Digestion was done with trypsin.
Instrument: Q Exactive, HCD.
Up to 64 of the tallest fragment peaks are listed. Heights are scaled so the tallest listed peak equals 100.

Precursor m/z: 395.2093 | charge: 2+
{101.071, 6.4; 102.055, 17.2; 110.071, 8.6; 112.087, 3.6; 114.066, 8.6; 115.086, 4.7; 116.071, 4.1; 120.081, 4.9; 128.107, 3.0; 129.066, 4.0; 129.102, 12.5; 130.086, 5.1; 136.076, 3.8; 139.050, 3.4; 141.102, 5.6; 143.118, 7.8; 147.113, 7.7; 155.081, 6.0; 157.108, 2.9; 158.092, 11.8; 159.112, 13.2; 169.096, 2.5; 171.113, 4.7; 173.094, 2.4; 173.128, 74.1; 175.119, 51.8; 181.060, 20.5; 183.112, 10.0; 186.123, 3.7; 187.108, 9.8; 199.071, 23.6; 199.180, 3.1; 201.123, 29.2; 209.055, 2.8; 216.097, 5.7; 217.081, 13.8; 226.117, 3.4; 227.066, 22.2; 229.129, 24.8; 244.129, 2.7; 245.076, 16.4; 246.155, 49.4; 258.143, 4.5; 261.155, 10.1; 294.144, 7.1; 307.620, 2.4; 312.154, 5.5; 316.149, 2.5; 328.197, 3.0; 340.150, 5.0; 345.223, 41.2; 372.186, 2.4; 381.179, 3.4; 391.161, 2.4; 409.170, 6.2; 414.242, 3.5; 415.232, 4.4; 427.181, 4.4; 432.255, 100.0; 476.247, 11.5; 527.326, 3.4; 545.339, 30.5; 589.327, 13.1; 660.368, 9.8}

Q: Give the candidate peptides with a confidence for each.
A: EDLSVAR
Assignment confidence: very strong

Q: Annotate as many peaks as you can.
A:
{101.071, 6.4 ?; 102.055, 17.2 a1; 110.071, 8.6 ?; 112.087, 3.6 imm. R-NH3; 114.066, 8.6 ?; 115.086, 4.7 ?; 116.071, 4.1 ?; 120.081, 4.9 ?; 128.107, 3.0 ?; 129.066, 4.0 ?; 129.102, 12.5 ?; 130.086, 5.1 ?; 136.076, 3.8 ?; 139.050, 3.4 ?; 141.102, 5.6 ?; 143.118, 7.8 VA-CO internal; 147.113, 7.7 ?; 155.081, 6.0 ?; 157.108, 2.9 y1-H2O; 158.092, 11.8 y1-NH3; 159.112, 13.2 SV-CO internal; 169.096, 2.5 SV-H2O internal; 171.113, 4.7 VA internal; 173.094, 2.4 ?; 173.128, 74.1 LS-CO internal; 175.119, 51.8 y1; 181.060, 20.5 ?; 183.112, 10.0 LS-H2O internal; 186.123, 3.7 ?; 187.108, 9.8 SV internal; 199.071, 23.6 ?; 199.180, 3.1 ?; 201.123, 29.2 LS internal; 209.055, 2.8 ?; 216.097, 5.7 ?; 217.081, 13.8 a2; 226.117, 3.4 ?; 227.066, 22.2 b2-H2O; 229.129, 24.8 y2-NH3; 244.129, 2.7 ?; 245.076, 16.4 b2; 246.155, 49.4 y2; 258.143, 4.5 SVA internal; 261.155, 10.1 ?; 294.144, 7.1 ?; 307.620, 2.4 ?; 312.154, 5.5 ?; 316.149, 2.5 DLS internal; 328.197, 3.0 y3-NH3; 340.150, 5.0 b3-H2O; 345.223, 41.2 y3; 372.186, 2.4 ?; 381.179, 3.4 ?; 391.161, 2.4 ?; 409.170, 6.2 ?; 414.242, 3.5 y4-H2O; 415.232, 4.4 y4-NH3; 427.181, 4.4 b4-H2O; 432.255, 100.0 y4; 476.247, 11.5 ?; 527.326, 3.4 y5-H2O; 545.339, 30.5 y5; 589.327, 13.1 ?; 660.368, 9.8 y6}

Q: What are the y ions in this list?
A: y1, y2, y3, y4, y5 and y6.

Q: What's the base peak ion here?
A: m/z 432.255 is y4: the last 4 residues (SVAR), charge 1+.

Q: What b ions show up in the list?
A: b2.